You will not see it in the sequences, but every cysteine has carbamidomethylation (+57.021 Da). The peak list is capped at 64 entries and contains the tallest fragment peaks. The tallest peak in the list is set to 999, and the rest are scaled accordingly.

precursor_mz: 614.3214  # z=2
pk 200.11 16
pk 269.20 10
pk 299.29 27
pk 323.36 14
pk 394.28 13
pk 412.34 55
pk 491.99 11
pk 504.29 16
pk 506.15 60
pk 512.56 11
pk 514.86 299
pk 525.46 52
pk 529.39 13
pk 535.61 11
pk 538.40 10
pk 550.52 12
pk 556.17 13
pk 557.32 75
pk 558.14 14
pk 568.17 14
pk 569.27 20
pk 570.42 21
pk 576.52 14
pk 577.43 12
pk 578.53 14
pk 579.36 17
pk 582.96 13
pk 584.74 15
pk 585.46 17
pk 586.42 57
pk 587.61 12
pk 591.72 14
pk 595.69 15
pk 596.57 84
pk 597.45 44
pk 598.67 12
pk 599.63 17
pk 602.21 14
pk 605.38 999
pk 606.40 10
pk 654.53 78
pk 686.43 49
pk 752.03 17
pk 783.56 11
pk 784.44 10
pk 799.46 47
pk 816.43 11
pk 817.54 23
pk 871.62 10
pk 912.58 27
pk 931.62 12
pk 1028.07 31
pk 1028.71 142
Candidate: QAPNYEIINR[Label:13C(6)15N(4)]
Chance of being right: 0.99
Mods: a heavy SILAC label on R10; Formula: C47[13C]6H84N12[15N]4O17; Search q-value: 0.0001; Source protein: Proline dipeptidase (NWMN_1434, A0A0H3KCW8); Location: 62-71; Neutral mass: 1226.628 Da; Order taken from the database: Q1-A2, P3-N4, N9-R10
Fragment matches: 299.29 = y2, 412.34 = y3, 525.46 = y4, 654.53 = y5, 817.54 = y6, 1028.71 = y8, 514.86 = y8^2, 557.32 = b5-NH3, 686.43 = b6-NH3, 912.58 = b8-NH3, 605.38 = precursor-H2O^2, 558.14 = b5-NH3 M+1

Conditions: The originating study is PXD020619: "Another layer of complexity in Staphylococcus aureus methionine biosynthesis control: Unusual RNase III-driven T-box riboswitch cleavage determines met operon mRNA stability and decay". Sample origin: Staphylococcus aureus subsp. aureus str. Newman. Protein cleavage by trypsin. MS2 fragmentation method: CID. Fragment m/z values are accurate only to about 0.5.